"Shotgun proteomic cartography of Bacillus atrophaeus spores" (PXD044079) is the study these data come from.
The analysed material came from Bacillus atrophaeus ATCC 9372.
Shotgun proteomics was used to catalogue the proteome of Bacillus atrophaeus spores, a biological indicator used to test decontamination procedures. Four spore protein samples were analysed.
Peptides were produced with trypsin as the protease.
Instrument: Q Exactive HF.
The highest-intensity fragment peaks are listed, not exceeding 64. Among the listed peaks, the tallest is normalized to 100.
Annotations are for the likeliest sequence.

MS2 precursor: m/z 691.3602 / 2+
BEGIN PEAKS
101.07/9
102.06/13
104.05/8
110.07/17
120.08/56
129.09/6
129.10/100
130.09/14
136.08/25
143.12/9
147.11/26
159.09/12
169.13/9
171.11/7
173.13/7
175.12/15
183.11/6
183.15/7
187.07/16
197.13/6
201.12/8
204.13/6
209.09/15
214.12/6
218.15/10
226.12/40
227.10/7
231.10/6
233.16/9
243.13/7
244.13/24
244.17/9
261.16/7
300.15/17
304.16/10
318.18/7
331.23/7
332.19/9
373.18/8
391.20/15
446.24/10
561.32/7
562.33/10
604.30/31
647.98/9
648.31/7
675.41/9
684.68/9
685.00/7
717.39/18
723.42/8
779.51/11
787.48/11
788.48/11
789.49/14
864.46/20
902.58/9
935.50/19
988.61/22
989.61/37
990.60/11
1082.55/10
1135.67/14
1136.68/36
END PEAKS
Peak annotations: 147.11 is y1 +K, 204.13 is y2 +G, 332.19 is y4 +GA, 446.24 is y5 +N, 604.30 is y7 +GT, 717.39 is y8 +L, 864.46 is y9 +F, 935.50 is y10 +A, 1082.55 is y11 +F, 187.07 is b2 +GE, 300.15 is b3 +L, 129.10 is y1-H2O, 130.09 is y1-NH3, 318.18 is internal FLG, 102.06 is immonium E, 120.08 is immonium F
Likeliest peptide: GELFAFLGTNGAGK
Posterior probability: 99%
Next best: -
Mods: none; Chemical formula: C63H96N16O19; Calculated monoisotopic mass: 1380.7038 Da; Protein: Nod factor export ATP-binding protein I (BATR1942_00940, A0ABM5LTR4); Order not shown by the fragments: G1-E2, G8-T9, G11-A12